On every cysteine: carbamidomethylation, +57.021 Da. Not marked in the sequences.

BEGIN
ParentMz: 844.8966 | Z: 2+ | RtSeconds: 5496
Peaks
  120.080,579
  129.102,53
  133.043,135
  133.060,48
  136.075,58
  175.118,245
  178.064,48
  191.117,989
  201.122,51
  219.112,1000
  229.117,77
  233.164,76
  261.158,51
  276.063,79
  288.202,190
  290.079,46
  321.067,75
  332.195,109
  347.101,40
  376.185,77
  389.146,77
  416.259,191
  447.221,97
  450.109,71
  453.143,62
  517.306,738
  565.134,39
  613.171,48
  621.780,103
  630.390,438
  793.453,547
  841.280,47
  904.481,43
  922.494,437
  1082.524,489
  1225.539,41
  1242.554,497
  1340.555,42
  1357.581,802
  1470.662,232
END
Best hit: AFLDCCEYITQLR
P(correct): 90%
Modifications: only the fixed ones
Theoretical neutral mass: 1687.7698 Da
Share of listed intensity explained: 97%
Cleavages seen: 11 of 12
Source protein: Complement C3 (C3, Q2UVX4)
Location: 721-733
Measured neutral mass: 1687.779 Da
Explained peaks: 120.080 (F immonium); 133.043 (C(cam) immonium); 136.075 (Y immonium); 175.118 (y(1)); 191.117 (a(2)); 201.122 (int LD-CO); 219.112 (b(2)); 229.117 (int LD); 233.164 (int FL-CO); 261.158 (int FL); 276.063 (int DC); 288.202 (y(2)); 290.079 (int CE); 321.067 (int CC); 332.195 (b(3)); 376.185 (int FLD); 389.146 (int LDC); 416.259 (y(3)); 447.221 (b(4)); 450.109 (int CCE); 453.143 (int CEY); 517.306 (y(4)); 565.134 (int DCCE); 613.171 (int CCEY); 621.780 (y(9)^2+); 630.390 (y(5)); 793.453 (y(6)); 904.481 (y(7)-H2O); 922.494 (y(7)); 1082.524 (y(8)); 1225.539 (y(9)-NH3); 1242.554 (y(9)); 1340.555 (y(10)-NH3); 1357.581 (y(10)); 1470.662 (y(11))

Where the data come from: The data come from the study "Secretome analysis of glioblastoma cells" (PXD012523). The origin of the sample is Homo sapiens. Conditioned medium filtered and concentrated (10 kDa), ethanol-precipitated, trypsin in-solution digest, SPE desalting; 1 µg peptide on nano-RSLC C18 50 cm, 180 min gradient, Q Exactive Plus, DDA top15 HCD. Conditions of this sample: strain: LN308 glioblastoma cell line; material: conditioned medium (secretome); medium: serum-free DMEM; extract: ethanol-precipitated proteins, tryptic digest. Proteins were digested with trypsin. These are HCD spectra.